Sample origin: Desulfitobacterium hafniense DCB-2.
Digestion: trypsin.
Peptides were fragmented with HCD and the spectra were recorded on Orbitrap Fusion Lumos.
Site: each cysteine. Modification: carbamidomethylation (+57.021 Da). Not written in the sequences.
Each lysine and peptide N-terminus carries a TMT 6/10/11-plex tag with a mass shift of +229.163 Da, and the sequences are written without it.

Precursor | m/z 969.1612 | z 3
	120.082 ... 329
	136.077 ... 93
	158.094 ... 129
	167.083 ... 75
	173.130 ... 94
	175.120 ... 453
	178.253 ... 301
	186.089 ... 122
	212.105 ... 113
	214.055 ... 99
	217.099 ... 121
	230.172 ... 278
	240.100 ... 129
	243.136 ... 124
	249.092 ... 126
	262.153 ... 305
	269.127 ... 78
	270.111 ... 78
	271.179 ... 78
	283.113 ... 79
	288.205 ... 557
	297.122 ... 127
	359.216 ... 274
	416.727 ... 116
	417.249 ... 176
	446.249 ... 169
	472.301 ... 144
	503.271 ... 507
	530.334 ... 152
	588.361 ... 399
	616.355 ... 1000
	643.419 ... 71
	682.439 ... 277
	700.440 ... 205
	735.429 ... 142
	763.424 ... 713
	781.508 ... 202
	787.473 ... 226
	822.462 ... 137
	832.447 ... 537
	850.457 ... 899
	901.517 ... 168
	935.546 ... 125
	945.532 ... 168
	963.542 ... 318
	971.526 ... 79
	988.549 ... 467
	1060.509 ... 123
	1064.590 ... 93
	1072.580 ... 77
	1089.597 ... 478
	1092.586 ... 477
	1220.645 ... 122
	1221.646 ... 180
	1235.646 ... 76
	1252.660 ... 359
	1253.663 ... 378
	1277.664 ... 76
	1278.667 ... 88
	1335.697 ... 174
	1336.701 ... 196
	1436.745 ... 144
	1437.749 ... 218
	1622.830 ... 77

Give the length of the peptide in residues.
The peptide is 24 residues long.

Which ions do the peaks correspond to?
120.082 → F immonium
136.077 → Y immonium
158.094 → y1-NH3
175.120 → y1
186.089 → internal QG
230.172 → whole tag
243.136 → internal LE
249.092 → internal TM[Oxidation]
271.179 → y2-NH3
288.205 → y2
359.216 → b1
417.249 → y3
446.249 → b2
503.271 → b3
530.334 → y4
588.361 → a4
616.355 → b4
643.419 → y5
700.440 → y6
735.429 → a5
763.424 → b5
787.473 → y7
822.462 → a6
832.447 → b6-H2O
850.457 → b6
901.517 → y8
935.546 → a7
945.532 → b7-H2O
963.542 → b7
971.526 → y9-NH3
988.549 → y9
1064.590 → a8
1072.580 → y10-NH3
1089.597 → y10
1092.586 → b8
1220.645 → b9
1221.646 → b9 M+1
1235.646 → y11-NH3
1252.660 → y11
1253.663 → y11 M+1
1277.664 → b10
1278.667 → b10 M+1
1335.697 → y12-CH4SO
1336.701 → y12-CH4SO M+1
1436.745 → y13-CH4SO
1437.749 → y13-CH4SO M+1

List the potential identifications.
ESGIFSLEQGQTM[Oxidation]YTSNSGLLELR [99%]

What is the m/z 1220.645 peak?
The ion at m/z 1220.645 is b9, corresponding to the first 9 residues (ESGIFSLEQ), charge 1+.

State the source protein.
Aminotransferase (Dhaf_2403, B8FTJ7), residues 48 to 71.

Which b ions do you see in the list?
b1, b2, b3, b4, b5, b6, b7, b8, b9 and b10.

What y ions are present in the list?
y1, y2, y3, y4, y5, y6, y7, y8, y9, y10 and y11.